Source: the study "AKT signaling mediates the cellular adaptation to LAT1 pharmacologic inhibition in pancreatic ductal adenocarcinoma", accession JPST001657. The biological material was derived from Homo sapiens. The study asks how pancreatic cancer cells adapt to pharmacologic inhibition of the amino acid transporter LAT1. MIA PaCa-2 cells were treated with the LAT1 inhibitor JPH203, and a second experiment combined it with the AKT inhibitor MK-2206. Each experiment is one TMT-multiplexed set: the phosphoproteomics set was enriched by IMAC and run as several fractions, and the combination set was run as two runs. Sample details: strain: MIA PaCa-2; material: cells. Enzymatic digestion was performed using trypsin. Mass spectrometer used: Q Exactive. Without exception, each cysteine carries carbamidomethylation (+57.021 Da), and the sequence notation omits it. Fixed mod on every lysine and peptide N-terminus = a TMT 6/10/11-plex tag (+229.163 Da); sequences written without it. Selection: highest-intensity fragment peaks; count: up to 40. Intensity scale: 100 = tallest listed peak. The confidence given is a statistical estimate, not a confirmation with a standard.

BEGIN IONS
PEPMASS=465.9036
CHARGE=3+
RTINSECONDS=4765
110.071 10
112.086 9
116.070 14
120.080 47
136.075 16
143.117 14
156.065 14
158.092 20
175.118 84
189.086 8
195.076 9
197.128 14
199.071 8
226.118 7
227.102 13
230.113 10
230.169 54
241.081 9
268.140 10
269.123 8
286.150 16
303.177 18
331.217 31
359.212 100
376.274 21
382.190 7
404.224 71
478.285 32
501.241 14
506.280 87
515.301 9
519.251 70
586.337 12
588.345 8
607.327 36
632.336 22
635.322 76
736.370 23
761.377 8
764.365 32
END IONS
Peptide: EFEELDTQR, 99%
Formula: C57[13C]4H95N14[15N]O22; Theoretical neutral mass: 1394.6881 Da; Bond coverage: 8 of 8; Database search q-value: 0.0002; Source protein: Tyrosine-protein phosphatase non-receptor type 2 (PTPN2, P17706); Residues: 8-16; Neutral mass: 1394.689 Da; Order not fixed by the main ion series: none
Fragment annotation:
imm. R-NH3	112.086
imm. F	120.080
y1-NH3	158.092
y1	175.118
internal TQ	230.113
cleaved tag	230.169
y2-NH3	286.150
y2	303.177
a1	331.217
b1	359.212
y3	404.224
a2	478.285
y4-H2O	501.241
b2	506.280
y4	519.251
a3	607.327
y5	632.336
b3	635.322
a4	736.370
y6	761.377
b4	764.365